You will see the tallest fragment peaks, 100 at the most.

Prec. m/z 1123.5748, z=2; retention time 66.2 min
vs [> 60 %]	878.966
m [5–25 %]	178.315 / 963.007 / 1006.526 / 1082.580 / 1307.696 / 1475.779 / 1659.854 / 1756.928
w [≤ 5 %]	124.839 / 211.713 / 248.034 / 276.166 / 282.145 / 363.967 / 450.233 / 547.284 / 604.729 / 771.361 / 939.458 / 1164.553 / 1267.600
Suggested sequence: AYSPAPPSPAPQPPLLDAAETR (confidence 90%)
Modifications: none; Molecular formula: C101H156N26O32; Theoretical neutral mass: 2245.1379 Da; Share of listed intensity explained: 89%; Protein match: BY PROTMAP: gi|647397902|emb|CDR41309.1| RHTO0S06e00562g1_1 [Rhodosporidium toruloides] (FGENESH: predicted gene_2.20, A0A0K3C926); Residues: 22-43; Precursor neutral mass: 2245.135 Da; Residues whose order the peaks leave open: A1-Y2, P4-A5, P7-S8, P9-A10, P11-Q12, P13-D17, A18-E20, T21-R22
Identified fragments:
| m/z | ion |
|---|---|
| 276.166 | y2+ |
| 282.145 | internal-PPS |
| 450.233 | internal-PAPPS |
| 547.284 | y5+ |
| 771.361 | b8+ |
| 878.966 | y17++ |
| 939.458 | b10+ |
| 963.007 | y19++ |
| 1006.526 | y20++ |
| 1082.580 | y10+ |
| 1164.553 | b12+ |
| 1307.696 | y12+ |
| 1475.779 | y14+ |
| 1659.854 | y16+ |
| 1756.928 | y17+ |

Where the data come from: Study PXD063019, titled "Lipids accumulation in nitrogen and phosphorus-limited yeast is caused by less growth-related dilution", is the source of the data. Organisms in this study: Yarrowia lipolytica and Rhodotorula toruloides. The sample: strain: IFO0880; material: cells; method: label-free data-dependent acquisition, Orbitrap Fusion Lumos. Proteins were subjected to digestion with trypsin. Fragmentation used: HCD.